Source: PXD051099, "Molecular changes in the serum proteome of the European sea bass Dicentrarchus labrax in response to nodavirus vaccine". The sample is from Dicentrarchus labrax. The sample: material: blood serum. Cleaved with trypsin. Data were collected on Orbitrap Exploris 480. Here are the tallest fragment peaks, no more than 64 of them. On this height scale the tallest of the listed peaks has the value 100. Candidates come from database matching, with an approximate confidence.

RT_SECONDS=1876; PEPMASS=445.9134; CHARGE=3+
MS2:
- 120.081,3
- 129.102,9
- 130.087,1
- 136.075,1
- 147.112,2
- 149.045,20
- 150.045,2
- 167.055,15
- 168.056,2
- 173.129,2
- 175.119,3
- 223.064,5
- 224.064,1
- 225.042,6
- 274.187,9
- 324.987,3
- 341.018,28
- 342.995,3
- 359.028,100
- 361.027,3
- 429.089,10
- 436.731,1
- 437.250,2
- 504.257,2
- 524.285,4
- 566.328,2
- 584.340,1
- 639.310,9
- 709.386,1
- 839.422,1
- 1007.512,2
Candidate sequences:
1. LSKPASLN[Deamidated]SYVR [90%]
Modified residues: deamidation on N8
Calculated mass: 1334.7194 Da
Mass error: -0.8 ppm
Explained intensity: 15%
Bond coverage: 8 of 11
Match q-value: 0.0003
Neutral mass: 1334.718 Da
Residues the ladder does not order: L1-K3, P4-A5
Fragment ions: 175.12 is y1; 274.19 is y2; 437.25 is y3; 524.29 is y4; 639.31 is y5; 839.42 is y7; 1007.51 is y9; 504.26 is y9^2; 584.34 is b6; 566.33 is b6-H2O; 173.13 is a2; 136.08 is Y immonium